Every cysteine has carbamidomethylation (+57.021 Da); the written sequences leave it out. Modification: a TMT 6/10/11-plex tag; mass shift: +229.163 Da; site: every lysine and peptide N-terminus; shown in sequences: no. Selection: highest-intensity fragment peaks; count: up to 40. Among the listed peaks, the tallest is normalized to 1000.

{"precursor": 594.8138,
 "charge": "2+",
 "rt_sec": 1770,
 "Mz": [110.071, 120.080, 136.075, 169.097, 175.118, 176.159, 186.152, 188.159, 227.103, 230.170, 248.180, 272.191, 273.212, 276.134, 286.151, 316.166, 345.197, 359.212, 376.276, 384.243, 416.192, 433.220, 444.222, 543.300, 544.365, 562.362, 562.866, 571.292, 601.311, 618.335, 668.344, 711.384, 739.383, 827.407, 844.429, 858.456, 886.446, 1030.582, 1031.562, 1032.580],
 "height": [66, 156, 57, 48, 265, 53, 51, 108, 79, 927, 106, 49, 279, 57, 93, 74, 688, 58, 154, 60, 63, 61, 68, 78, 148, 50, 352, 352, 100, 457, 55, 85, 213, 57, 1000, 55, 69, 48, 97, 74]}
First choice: DPEPAFQR (prob. 99%)
Formula: C50[13C]4H82N13[15N]O16
Monoisotopic mass: 1187.6138 Da
Precursor error: -0.6 ppm
Cleavages seen: 6 of 7
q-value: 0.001
Precursor neutral mass: 1187.613 Da
Order not fixed by the main ion series: P2-E3
Annotation:
120.080 → imm. F
169.097 → internal PA
175.118 → y1
227.103 → internal PE
230.170 → tag ion
276.134 → internal FQ
286.151 → y2-NH3
316.166 → internal PAF
345.197 → b1
433.220 → y3-NH3
444.222 → internal PAFQ
543.300 → a3
571.292 → b3
601.311 → y5-NH3
618.335 → y5
668.344 → b4
711.384 → a5
739.383 → b5
827.407 → y7-NH3
844.429 → y7
858.456 → a6
886.446 → b6

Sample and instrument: The study's record names Homo sapiens and Mus musculus. The sample: method: TMT isobaric labelling, high pH reversed-phase fractionation, nanoLC-MS/MS DDA; fraction: fraction 3. The proteins underwent trypsin digestion. Fragmentation = HCD.